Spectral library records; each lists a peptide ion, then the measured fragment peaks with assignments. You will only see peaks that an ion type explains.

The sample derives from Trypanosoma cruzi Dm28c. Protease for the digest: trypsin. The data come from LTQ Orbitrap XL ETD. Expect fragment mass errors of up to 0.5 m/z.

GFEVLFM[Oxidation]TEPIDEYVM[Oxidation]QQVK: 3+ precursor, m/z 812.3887
433.30[9] [b4] 456.46[7] [y7^2+] 502.34[8] [y4] 546.30[13] [b5] 649.32[28] [y5] 650.31[14] [y5 M+1] 683.47[61] [y11^2+] 693.41[16] [b6] 748.35[30] [y6] 749.38[16] [y6 M+1]
840.31[15] [b7] 872.06[36] [y14^2+] 911.58[16] [y7] 912.53[8] [y7 M+1] 936.62[10] [y15-H2O^2+] 941.45[6] [b8] 945.60[100] [y15^2+] 993.09[8] [y16-H2O^2+] 1002.19[41] [y16^2+] 1040.40[15] [y8]
1051.80[18] [y17^2+] 1052.50[19] [b9-H2O] 1070.43[22] [b9] 1095.67[11] [b18^2+] 1145.22[45] [b19^2+] 1155.50[21] [y9] 1365.65[7] [y11]
Chance of being right: 0.99

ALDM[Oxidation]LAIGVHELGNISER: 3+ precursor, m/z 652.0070
560.41[11] [b5] 577.34[29] [y10^2+] 605.93[60] [y11^2+] 662.47[36] [y12^2+] 675.38[15] [y6] 698.05[71] [y13^2+] 754.54[41] [y14^2+] 788.49[10] [y7] 828.06[27] [y15^2+] 885.56[100] [y16^2+]
Chance of being right: 0.99